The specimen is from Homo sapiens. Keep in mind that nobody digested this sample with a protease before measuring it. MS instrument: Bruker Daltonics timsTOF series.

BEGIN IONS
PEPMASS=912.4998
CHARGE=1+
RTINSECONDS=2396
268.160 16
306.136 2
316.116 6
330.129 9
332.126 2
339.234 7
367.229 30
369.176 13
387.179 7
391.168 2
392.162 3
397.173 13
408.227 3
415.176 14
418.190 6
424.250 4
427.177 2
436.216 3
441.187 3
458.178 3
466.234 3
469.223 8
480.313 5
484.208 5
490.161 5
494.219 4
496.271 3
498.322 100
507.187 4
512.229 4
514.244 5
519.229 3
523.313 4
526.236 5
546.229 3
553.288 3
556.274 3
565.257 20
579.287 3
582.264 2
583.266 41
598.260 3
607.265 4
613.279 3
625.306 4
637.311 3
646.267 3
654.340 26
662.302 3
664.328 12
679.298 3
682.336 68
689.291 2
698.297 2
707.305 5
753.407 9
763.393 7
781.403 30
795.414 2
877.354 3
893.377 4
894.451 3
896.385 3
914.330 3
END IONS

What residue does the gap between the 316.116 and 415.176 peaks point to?
The spacing of 99.060 matches valine (V), whose residue mass is 99.068.

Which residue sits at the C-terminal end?
L/I (leucine or isoleucine).

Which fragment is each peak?
y5 498.322
b3 316.116
b4 415.176
b5 512.229
b6 583.266
b7 682.336
b8 781.403
b4-18 397.173
b5-18 494.219
b6-18 565.257
b7-18 664.328
b8-18 763.393
a4 387.179
a7 654.340
a8 753.407
internal-VPA 268.160
internal-VPAV 367.229

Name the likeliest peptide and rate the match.
EEGVPAVVI [0.99]

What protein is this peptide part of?
Plastin-2 (LCP1, P13796), residues 312 to 320.